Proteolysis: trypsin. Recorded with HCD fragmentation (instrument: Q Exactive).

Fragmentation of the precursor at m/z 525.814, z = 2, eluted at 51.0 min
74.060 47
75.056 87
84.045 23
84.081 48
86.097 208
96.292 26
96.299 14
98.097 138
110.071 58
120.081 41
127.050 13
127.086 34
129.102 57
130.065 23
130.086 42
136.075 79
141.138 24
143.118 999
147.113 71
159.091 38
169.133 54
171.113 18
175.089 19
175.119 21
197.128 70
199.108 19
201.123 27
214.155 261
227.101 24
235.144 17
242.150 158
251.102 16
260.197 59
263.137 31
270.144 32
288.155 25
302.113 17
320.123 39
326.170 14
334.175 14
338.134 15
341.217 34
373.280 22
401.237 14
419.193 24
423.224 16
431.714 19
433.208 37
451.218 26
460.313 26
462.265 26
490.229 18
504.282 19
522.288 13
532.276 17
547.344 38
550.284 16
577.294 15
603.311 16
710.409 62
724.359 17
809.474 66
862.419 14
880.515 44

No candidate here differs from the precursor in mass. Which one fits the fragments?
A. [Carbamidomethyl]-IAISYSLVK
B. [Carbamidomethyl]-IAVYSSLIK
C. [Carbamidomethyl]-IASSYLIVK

Final answer: B, [Carbamidomethyl]-IAVYSSLIK. The matched b and y ions number 5 for A, 12 for B and 5 for C.

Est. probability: 0.85
Marked peaks:
147.113: y1
260.197: y2
373.280: y3
460.313: y4
547.344: y5
710.409: y6
809.474: y7
880.515: y8
171.113: b1
242.150: b2
341.217: b3
504.282: b4
129.102: y1-H2O
130.086: y1-NH3
143.118: a1
214.155: a2
201.123: int. SL
235.144: int. VY-CO
251.102: int. YS
263.137: int. VY
270.144: int. SSL-H2O
288.155: int. SSL
320.123: int. YSS-H2O
334.175: int. AVY
338.134: int. YSS
401.237: int. SSLI
451.218: int. YSSL
84.081: immonium K-NH3
86.097: immonium L/I
136.075: immonium Y